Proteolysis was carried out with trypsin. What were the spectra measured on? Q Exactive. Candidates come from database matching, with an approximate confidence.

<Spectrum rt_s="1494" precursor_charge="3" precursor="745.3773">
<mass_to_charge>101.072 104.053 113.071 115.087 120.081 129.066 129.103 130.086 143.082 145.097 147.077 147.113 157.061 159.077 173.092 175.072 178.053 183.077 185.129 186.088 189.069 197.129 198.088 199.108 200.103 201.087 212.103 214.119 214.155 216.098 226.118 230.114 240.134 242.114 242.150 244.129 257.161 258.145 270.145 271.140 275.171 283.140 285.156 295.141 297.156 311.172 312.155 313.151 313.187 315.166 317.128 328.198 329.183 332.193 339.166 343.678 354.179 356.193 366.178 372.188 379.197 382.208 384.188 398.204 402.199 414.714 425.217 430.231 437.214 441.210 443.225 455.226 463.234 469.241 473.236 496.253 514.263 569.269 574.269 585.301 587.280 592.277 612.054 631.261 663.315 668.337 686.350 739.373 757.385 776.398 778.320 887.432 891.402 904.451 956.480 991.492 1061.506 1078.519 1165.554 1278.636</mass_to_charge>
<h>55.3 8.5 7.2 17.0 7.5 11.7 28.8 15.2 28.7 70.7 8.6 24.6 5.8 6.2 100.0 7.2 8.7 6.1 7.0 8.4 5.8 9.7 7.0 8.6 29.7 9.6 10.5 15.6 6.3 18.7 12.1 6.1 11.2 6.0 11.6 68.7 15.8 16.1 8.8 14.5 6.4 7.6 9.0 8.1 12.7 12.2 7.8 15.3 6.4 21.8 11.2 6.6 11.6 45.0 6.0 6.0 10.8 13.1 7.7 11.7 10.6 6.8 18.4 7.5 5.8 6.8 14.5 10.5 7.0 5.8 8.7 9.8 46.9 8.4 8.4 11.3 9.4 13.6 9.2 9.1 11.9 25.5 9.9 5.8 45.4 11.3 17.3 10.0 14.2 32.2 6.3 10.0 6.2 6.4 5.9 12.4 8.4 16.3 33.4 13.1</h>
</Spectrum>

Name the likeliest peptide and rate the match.
TAAASAGGVAAQLSSSQLAEMGQK
Match probability: 0.99

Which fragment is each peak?
173.092 [b2], 145.097 [a2], 244.129 [b3], 101.072 [imm. Q], 463.234 [y4], 663.315 [y6], 332.193 [y3], 1165.554 [y11], 776.398 [y7], 200.103 [AQ internal], 129.103 [y1-H2O], 143.082 [AA internal], 592.277 [y5], 147.113 [y1], 315.166 [b4], 216.098 [SQ internal], 384.188 [b5-H2O], 686.350 [b9], 115.087 [AA-CO internal], 1078.519 [y10], 258.145 [y2-NH3], 257.161 [y2-H2O], 214.119 [AAA internal], 130.086 [y1-NH3], 271.140 [AAQ internal], 757.385 [b10], 569.269 [b8-H2O], 1278.636 [y12], 297.156 [b4-H2O], 991.492 [y9], 311.172 [QLS-H2O internal], 226.118 [b3-H2O], 587.280 [b8], 129.066 [AG internal], 329.183 [QLS internal], 242.150 [QL internal], 668.337 [b9-H2O], 496.253 [y9²⁺], 317.128 [MGQ internal], 212.103 [AAS-H2O internal], 739.373 [y14²⁺], 887.432 [y8-NH3], 455.226 [b6-H2O], 201.087 [AE internal], 574.269 [y5-H2O], 285.156 [AGGV internal], 147.077 [SS-CO internal], 104.053 [imm. M], 186.088 [GQ internal], 473.236 [b6], 175.072 [SS internal], 198.088 [SQ-H2O internal], 185.129 [LA internal], 275.171 [y2], 313.187 [AQL internal], 904.451 [y8], 214.155 [QL-CO internal], 159.077 [AS internal], 183.077 [AE-H2O internal], 230.114 [AAS internal], 956.480 [b12], 189.069 [MG internal], 402.199 [b5], 157.061 [SS-H2O internal]

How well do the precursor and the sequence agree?
With a calculated m/z of 745.3742, the error comes to +4.1 ppm.

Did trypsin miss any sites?
Missed cleavages: none.

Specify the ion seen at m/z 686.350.
m/z 686.350: b9, the first 9 residues (TAAASAGGV), charge 1+.